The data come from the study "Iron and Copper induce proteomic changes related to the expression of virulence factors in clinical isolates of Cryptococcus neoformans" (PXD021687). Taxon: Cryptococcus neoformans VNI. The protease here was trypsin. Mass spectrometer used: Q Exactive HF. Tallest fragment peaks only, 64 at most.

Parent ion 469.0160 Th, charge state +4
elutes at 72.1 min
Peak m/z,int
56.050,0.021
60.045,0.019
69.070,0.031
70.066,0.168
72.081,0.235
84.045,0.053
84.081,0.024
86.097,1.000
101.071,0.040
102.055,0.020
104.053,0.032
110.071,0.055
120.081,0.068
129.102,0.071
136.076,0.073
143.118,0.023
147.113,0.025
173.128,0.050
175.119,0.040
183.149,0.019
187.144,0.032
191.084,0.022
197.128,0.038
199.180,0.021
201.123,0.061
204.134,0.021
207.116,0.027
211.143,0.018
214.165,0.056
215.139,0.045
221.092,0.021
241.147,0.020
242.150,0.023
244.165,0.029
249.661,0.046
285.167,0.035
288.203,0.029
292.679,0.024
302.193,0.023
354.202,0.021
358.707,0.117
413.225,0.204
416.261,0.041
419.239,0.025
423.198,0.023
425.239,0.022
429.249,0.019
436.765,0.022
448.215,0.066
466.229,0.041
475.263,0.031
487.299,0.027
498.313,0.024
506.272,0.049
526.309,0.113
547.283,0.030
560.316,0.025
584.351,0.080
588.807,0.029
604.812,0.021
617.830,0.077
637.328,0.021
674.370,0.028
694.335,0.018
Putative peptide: RQQIIDGLHDIPAQIR, 99%
Formula: C81H137N27O24; Share of listed intensity explained: 58%; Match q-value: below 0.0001; Precursor neutral mass: 1872.035 Da; Residues the ladder does not order: R1-Q2, G7-L8, H9-D10
Fragment annotation: P immonium 70.066, Q-NH3 immonium 84.045, L/I immonium 86.097, Q immonium 101.071, H immonium 110.071, y1+ 175.119, internal IP-CO 183.149, b3++ 207.116, internal IP 211.143, internal QI 242.150, b2+ 285.167, y2+ 288.203, y5++ 292.679, b3+ 413.225, y3+ 416.261, internal DGLH 423.198, y8++ 475.263, y4+ 487.299, a4+ 498.313, b4+ 526.309, y10++ 560.316, y5+ 584.351, b10++ 588.807, y11++ 617.830, y12++ 674.370